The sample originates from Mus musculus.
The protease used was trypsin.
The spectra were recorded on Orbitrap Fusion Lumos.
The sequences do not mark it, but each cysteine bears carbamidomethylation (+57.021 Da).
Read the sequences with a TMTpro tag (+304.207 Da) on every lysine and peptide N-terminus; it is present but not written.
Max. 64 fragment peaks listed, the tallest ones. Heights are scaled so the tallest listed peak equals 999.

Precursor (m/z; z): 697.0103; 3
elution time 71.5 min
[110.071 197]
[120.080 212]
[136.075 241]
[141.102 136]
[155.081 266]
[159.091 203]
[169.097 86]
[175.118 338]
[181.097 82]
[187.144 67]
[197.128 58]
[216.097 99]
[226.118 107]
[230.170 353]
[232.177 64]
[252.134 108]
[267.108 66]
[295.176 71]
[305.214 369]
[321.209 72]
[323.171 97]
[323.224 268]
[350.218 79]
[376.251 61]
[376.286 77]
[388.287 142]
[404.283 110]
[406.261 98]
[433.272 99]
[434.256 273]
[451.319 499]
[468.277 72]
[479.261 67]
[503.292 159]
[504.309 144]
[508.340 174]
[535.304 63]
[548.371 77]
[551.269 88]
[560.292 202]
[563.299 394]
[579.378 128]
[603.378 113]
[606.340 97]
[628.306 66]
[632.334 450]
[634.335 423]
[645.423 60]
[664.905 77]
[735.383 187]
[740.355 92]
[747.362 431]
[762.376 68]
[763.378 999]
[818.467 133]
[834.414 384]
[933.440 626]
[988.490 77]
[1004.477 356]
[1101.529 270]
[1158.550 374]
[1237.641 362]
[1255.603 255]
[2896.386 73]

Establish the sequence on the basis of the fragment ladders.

Precursor (3+) at m/z 697.0103: neutral mass 2088.009 Da.

Reading the y ions from the C-terminus, with water plus a proton (19.018) as the start:
y1 175.118: +156.100 = R
y 503.292: +328.174 = a gap that this step does not resolve
y 632.334: +129.042 = E
y 747.362: +115.028 = D
y 933.440: +186.078 = W
y 1004.477: +71.037 = A
y 1101.529: +97.052 = P
y 1158.550: +57.021 = G
y 1255.603: +97.053 = P
MH+ - last y ion: 833.41 = a gap that this step does not resolve

The b ladder begins at 1.007 (a proton) and is read from the N-terminus:
b1 434.256: +433.249 = E with the terminal +304.21
b2 563.299: +129.043 = E
b3 634.335: +71.036 = A
b4 763.378: +129.043 = E
b5 834.414: +71.036 = A
b7 988.490: +154.076 = a gap that may be G + P (this step gives no order)

Together the steps give EEAEAPGPAWDE[328.174]R, with each open stretch written as its mass.

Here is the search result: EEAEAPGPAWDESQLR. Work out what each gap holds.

- SQL: calculated 328.175, observed 328.174
Its calculated mass is 2088.008 Da, and the precursor gives 2088.009.

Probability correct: 99%
Peaks accounted for: 141.102 int AP-CO; 155.081 int PG; 159.091 immonium W; 169.097 int AP; 175.118 y1; 216.097 int SQ; 226.118 int APG; 252.134 int PGP; 305.214 intact tag; 323.171 int APGP; 406.261 a1; 434.256 b1; 503.292 y4; 535.304 a2; 551.269 y9++; 563.299 b2; 606.340 a3; 628.306 y11++; 632.334 y5; 634.335 b3; 735.383 a4; 747.362 y6; 763.378 b4; 834.414 b5; 933.440 y7; 988.490 b7; 1004.477 y8; 1101.529 y9; 1158.550 y10; 1255.603 y11